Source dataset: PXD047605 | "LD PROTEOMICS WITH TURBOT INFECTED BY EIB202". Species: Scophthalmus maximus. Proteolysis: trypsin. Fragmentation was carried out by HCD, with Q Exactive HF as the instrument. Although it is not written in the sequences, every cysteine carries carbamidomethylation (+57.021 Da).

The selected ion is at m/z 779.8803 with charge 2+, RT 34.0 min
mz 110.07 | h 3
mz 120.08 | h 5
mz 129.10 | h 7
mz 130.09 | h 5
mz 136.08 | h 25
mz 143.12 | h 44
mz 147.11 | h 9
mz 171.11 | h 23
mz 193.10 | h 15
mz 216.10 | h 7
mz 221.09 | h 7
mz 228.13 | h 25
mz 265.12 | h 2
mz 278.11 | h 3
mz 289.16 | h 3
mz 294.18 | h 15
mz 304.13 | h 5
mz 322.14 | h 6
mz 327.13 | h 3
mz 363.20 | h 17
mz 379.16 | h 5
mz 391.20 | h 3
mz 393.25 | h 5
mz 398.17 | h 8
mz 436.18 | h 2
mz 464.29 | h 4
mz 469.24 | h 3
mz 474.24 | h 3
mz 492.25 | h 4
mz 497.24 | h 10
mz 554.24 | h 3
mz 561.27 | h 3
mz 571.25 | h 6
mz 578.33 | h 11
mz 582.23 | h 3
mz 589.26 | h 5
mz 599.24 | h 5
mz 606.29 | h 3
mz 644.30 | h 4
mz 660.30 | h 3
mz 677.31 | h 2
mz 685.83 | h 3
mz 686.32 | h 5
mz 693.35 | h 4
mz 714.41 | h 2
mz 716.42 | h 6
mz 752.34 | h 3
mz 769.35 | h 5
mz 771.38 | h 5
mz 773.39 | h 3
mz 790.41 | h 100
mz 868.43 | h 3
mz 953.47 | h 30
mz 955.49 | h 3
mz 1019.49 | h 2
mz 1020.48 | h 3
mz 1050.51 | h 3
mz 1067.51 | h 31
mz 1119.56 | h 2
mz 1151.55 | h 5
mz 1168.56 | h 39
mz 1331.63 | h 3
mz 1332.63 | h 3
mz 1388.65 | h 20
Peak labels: y1 +K at 147.11, y2 +F at 294.18, y3 +V at 393.25, y4 +A at 464.29, y5 +N at 578.33, y6 +D at 693.35, y7 +P at 790.41, y8 +Y at 953.47, y9 +N at 1067.51, y10 +T at 1168.56, y11 +Y at 1331.63, y12 +G at 1388.65, b2 +AV at 171.11, b3 +G at 228.13, b4 +Y at 391.20, b5 +T at 492.25, b6 +N at 606.29, b7 +Y at 769.35, y1-H2O at 129.10, y1-NH3 at 130.09, y7-NH3 at 773.39, y12-H2O 2+ at 685.83, y12-NH3 2+ at 686.32, b5-H2O at 474.24, b6-NH3 at 589.26, a2 at 143.12, a4 at 363.20, int GY-CO at 193.10, int TN at 216.10, int GY at 221.09, int YT at 265.12, int NY at 278.11, int GYT-H2O at 304.13, int GYT at 322.14, int PDN at 327.13, int PDNA at 398.17, int GYTN at 436.18, int PDNAV at 497.24, int PDNAVF at 644.30, imm(F) at 120.08, imm(Y) at 136.08, y11 iso1 at 1332.63
Sequence: AVGYTNYPDNAVFK
P(correct): 0.99
Alternative assignments: none in contention
Molecular formula: C72H103N17O22 | Monoisotopic mass: 1557.7464 Da | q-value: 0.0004 | Stretches of unproven order: A1-V2